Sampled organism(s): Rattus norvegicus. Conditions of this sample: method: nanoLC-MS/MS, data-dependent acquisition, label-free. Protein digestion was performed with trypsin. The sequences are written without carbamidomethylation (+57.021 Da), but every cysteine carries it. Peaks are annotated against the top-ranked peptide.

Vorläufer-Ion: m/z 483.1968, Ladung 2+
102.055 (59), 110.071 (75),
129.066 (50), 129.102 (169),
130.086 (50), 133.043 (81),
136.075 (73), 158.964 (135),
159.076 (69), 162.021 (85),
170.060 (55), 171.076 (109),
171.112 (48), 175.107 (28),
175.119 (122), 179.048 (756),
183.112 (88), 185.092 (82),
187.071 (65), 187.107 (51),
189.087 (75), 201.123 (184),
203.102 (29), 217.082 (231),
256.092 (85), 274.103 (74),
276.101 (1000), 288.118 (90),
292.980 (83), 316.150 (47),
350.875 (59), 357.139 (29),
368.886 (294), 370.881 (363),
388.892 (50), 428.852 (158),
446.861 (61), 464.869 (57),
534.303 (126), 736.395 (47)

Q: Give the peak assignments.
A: 179.048: y1 +C; 276.101: y2 +P; 217.082: b2 +TD; 288.118: b3 +A; 357.139: b4-18; 189.087: a2; 159.076: AS internal; 183.112: VT-18 internal; 187.071: DA internal; 201.123: VT internal; 256.092: DAS-18 internal; 274.103: DAS internal; 316.150: DVT internal; 133.043: C(cam) immonium

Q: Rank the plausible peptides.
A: TDASDVTPC
Match probability: 98%

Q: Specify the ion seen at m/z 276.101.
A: Peak m/z 276.101 -> y2: the last 2 residues (PC), charge 1+.